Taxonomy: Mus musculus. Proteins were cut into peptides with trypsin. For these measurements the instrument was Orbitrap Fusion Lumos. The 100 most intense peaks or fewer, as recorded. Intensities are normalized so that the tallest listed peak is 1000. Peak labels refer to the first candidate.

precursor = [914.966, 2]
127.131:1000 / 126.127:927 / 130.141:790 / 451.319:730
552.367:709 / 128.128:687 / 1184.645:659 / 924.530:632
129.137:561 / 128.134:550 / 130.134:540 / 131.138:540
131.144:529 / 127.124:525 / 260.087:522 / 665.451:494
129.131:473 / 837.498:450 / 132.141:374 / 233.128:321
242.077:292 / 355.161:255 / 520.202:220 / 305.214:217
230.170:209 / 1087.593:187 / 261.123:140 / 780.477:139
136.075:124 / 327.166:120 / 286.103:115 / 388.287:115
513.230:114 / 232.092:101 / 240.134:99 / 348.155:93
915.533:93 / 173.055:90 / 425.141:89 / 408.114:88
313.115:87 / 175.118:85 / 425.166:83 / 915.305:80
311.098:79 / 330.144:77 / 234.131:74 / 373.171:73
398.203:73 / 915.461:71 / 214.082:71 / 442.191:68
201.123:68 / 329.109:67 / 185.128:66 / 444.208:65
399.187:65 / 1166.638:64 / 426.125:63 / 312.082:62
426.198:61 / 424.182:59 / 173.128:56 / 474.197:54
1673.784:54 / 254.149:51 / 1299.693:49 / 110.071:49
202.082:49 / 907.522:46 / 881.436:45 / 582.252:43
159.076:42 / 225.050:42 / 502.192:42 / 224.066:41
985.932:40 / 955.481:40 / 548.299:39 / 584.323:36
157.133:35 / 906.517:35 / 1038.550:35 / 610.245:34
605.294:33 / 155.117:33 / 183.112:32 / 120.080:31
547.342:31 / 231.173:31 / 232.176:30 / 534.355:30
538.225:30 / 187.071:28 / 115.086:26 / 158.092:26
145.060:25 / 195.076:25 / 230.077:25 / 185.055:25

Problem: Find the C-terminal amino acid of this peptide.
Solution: K, lysine.

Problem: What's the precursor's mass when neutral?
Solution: 1827.917 Da; that is (m/z − 1.00728) times 2.

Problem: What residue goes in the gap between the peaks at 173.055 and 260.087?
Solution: That is a gap of 87.032, so it matches serine (S) (residue mass 87.032).

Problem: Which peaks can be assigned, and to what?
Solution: {"126.127": "tag reporter", "127.124": "tag reporter", "127.131": "tag reporter", "128.128": "tag reporter", "128.134": "tag reporter", "129.131": "tag reporter", "129.137": "tag reporter", "130.134": "tag reporter", "130.141": "tag reporter", "131.138": "tag reporter", "131.144": "tag reporter", "132.141": "tag reporter", "136.075": "imm Y", "145.060": "a2", "157.133": "int. LA-CO", "159.076": "int. AS", "173.055": "b2", "173.128": "int. SL-CO", "183.112": "int. SL-H2O", "185.128": "int. LA", "201.123": "int. SL", "202.082": "int. SN", "232.092": "a3", "233.128": "int. PY-CO", "234.131": "int. PY-CO isotope", "242.077": "b3-H2O", "260.087": "b3", "261.123": "int. PY", "305.214": "whole tag", "330.144": "int. PYS-H2O", "348.155": "int. PYS", "355.161": "b4-H2O", "373.171": "b4", "426.198": "b5-H2O", "444.208": "b5", "451.319": "y1", "513.230": "b6-H2O", "520.202": "int. PYSGD", "534.355": "y2-H2O", "552.367": "y2", "665.451": "y3", "780.477": "y4", "837.498": "y5", "906.517": "y6-H2O", "924.530": "y6", "1087.593": "y7", "1166.638": "y8-H2O", "1184.645": "y8"}

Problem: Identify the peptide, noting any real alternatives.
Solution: DGSLASNPYSGDLTK[TMTpro]
Estimated probability: 99%
Alternatives: none